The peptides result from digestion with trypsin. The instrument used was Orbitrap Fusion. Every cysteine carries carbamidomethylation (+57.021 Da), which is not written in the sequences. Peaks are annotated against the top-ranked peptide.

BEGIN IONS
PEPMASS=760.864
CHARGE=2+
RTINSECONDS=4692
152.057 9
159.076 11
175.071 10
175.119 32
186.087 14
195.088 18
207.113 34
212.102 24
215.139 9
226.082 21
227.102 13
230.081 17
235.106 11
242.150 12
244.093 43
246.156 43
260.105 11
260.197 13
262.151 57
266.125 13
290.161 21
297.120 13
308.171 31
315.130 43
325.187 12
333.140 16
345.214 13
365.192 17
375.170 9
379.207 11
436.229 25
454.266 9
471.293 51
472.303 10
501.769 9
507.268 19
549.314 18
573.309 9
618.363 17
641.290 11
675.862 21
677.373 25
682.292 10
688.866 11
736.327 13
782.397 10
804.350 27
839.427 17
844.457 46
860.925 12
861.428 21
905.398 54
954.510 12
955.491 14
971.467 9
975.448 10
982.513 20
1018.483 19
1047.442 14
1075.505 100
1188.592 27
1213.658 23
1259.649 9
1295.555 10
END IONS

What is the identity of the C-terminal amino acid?
Arginine, symbol R.

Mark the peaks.
175.119 → y1 +R
262.151 → y2 +S
641.290 → y5 +TYD
804.350 → y6 +Y
905.398 → y7 +T
1018.483 → y8 +L
1075.505 → y9 +G
1188.592 → y10 +L
175.071 → b2 +SS
333.140 → b4 +SA
244.093 → b3-H2O
315.130 → b4-H2O
242.150 → internal-ALG

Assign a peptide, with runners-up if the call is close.
1) SSSALGLTYTYDSR	confident
Likely also present: AVHGALQPEFPNLK, 2+, precursor 760.91. Ions: y2 260.197, b3 308.171, b4 365.192, b5 436.229, y4 471.293, b6 549.314, y5 618.363, b7 677.373, y7 844.457, y11 1213.658